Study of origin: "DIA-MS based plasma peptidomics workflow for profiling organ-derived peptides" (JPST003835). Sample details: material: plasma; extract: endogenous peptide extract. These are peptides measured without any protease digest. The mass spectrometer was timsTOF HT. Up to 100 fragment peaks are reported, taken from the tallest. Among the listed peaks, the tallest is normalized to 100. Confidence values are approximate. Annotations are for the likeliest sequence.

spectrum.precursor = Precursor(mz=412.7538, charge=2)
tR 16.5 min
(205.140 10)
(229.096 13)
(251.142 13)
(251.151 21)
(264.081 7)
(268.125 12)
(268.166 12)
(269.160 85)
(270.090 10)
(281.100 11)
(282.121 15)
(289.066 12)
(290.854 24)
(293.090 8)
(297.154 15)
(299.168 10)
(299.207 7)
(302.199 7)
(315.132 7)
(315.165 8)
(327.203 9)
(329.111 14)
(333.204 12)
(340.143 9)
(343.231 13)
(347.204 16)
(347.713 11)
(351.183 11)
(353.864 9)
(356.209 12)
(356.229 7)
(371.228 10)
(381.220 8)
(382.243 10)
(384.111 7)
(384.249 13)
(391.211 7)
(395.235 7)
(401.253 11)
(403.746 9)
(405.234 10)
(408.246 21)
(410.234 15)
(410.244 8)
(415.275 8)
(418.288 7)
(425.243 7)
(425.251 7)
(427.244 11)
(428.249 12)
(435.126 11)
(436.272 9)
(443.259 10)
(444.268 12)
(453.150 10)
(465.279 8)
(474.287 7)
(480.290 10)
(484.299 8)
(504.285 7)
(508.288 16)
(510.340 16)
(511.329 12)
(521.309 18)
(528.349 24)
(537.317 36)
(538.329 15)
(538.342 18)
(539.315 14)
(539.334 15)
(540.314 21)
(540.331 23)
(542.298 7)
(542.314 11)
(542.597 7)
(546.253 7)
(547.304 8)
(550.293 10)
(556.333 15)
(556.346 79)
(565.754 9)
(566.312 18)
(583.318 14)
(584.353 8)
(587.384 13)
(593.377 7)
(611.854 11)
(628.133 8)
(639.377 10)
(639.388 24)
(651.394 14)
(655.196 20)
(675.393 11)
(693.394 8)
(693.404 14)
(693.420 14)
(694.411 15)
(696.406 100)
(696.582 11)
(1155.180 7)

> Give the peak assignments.
| m/z | ion |
|---|---|
| 269.160 | y2+ |
| 382.243 | y3+ |
| 540.314 | y5+ |
| 639.377 | y6+ |
| 696.406 | y7+ |
| 443.259 | b5+ |
| 556.346 | b6+ |
| 693.404 | b7+ |
| 347.204 | b7++ |
| 251.151 | y2-H2O+ |
| 465.279 | y4-H2O+ |
| 268.166 | b3-NH3+ |
| 425.251 | b5-H2O+ |
| 538.329 | b6-H2O+ |
| 539.315 | b6-NH3+ |
| 675.393 | b7-H2O+ |
| 528.349 | a6+ |
| 403.746 | precursor-H2O++ |
| 315.165 | GVGT internal |
| 371.228 | VGTL internal |

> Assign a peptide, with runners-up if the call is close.
1) KGVGTLHL [probable]

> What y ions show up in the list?
y2, y3, y5, y6 and y7.

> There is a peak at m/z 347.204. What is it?
Assignment for m/z 347.204: b7++, i.e. the first 7 residues (KGVGTLH), charge 2+.

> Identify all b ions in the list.
b5, b6 and b7.